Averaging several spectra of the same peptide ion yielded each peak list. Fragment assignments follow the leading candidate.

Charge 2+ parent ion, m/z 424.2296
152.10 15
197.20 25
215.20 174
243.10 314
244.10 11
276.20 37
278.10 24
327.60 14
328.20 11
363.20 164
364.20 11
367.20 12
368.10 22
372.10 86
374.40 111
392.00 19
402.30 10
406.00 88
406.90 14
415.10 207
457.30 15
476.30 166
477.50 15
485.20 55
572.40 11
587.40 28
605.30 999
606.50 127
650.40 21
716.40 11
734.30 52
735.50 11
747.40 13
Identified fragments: 215.20 [a2], 243.10 [b2], 276.20 [y2], 363.20 [y3], 364.20 [y3+i], 372.10 [b3], 415.10 [precursor-H2O^2], 476.30 [y4], 485.20 [b4], 587.40 [y5-H2O], 605.30 [y5], 734.30 [y6]
Candidates, best first:
#1 LEELSTR, probability 99%
PTMs: none; Elemental formula: C35H62N10O14; Monoisotopic mass: 846.4447 Da; Matched intensity: 79%; Species: Schizosaccharomyces pombe; Residues whose order the peaks leave open: T6-R7

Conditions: The material is from Schizosaccharomyces pombe. The peptide ions were fragmented by CID. Fragments were measured at unit resolution, so match them within 0.5 m/z.